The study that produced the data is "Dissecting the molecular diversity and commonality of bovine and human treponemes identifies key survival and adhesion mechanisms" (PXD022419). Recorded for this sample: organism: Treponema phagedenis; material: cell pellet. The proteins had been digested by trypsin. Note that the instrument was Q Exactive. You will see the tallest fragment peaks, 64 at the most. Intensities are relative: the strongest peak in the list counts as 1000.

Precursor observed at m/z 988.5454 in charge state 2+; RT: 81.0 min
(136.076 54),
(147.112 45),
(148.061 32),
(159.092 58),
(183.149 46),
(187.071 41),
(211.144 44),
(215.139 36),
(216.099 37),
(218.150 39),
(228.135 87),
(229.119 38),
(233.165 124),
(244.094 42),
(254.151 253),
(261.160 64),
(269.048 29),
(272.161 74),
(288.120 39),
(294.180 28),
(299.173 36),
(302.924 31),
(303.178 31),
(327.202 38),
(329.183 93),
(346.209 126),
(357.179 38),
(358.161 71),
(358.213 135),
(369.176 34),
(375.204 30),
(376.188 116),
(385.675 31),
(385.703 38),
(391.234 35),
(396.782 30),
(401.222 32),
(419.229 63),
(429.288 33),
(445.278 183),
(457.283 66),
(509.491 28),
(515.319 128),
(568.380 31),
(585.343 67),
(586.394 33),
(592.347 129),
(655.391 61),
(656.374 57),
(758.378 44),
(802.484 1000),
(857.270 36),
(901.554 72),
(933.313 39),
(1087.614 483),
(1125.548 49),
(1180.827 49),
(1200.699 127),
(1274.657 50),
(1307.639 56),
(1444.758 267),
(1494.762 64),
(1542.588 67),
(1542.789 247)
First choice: GTIFLDEIGEVPLFVQAK
Confidence in the match: 99%
Modifications: none | Chemical formula: C93H146N20O27 | Calculated monoisotopic mass: 1975.0666 Da | Precursor error: +4.9 ppm | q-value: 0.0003
Ion assignments: 802.48 (y7+), 1087.61 (y10+), 1444.76 (y13+), 254.15 (b3-H2O+), 445.28 (y4+), 358.21 (internal-PLF), 592.35 (y5+), 1200.70 (y11+), 346.21 (y3+), 233.17 (internal-IF-CO), 376.19 (internal-FLD), 329.18 (y3-NH3+), 228.14 (internal-VQ), 272.16 (b3+), 901.55 (y8+), 358.16 (internal-LDE), 585.34 (internal-PLFVQ), 457.28 (internal-VPLF), 261.16 (internal-IF), 419.23 (b4+), 656.37 (y12-H2O++), 183.15 (internal-PL-CO), 147.11 (y1+), 758.38 (b7-H2O+), 211.14 (internal-PL), 187.07 (internal-GE), 218.15 (y2+), 229.12 (internal-LD), 299.17 (internal-VQA), 215.14 (internal-TI), 391.23 (a4+), 401.22 (b4-H2O+), 375.20 (internal-FVQ)